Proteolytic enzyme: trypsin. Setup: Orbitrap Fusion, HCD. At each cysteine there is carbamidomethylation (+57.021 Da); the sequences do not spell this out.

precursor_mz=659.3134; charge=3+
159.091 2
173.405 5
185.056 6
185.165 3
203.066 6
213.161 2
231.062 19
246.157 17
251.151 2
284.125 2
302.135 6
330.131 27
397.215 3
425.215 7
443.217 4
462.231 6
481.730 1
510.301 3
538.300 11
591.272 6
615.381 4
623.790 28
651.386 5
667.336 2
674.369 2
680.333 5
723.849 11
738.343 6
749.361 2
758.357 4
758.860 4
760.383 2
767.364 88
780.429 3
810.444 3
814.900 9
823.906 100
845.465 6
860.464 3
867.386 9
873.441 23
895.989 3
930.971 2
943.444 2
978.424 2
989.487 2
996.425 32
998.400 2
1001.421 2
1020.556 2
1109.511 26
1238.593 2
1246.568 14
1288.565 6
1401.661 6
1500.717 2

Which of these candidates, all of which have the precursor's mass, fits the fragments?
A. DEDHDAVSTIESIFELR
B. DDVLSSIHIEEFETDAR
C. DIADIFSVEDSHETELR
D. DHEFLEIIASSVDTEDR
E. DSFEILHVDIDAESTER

DDVLSSIHIEEFETDAR, option B. For the b and y ions, the match counts are 0 for A, 18 for B, 0 for C, 0 for D and 1 for E.

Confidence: near certain
Annotated peaks: 823.906 is y14++; 767.364 is y13++; 996.425 is y8; 623.790 is y10++; 330.131 is b3; 1109.511 is y9; 873.441 is y15++; 231.062 is b2; 246.157 is y2; 1246.568 is y10; 723.849 is y12++; 814.900 is y14-H2O++; 867.386 is y7; 425.215 is int. SSIH; 302.135 is a3; 462.231 is y4; 738.343 is y6; 203.066 is a2; 591.272 is y5; 680.333 is y11++; 758.860 is y13-H2O++ isotope; 758.357 is y13-H2O++; 443.217 is b4; 185.165 is int. VL-CO; 1238.593 is b11; 251.151 is int. IH; 978.424 is y8-H2O; 213.161 is int. VL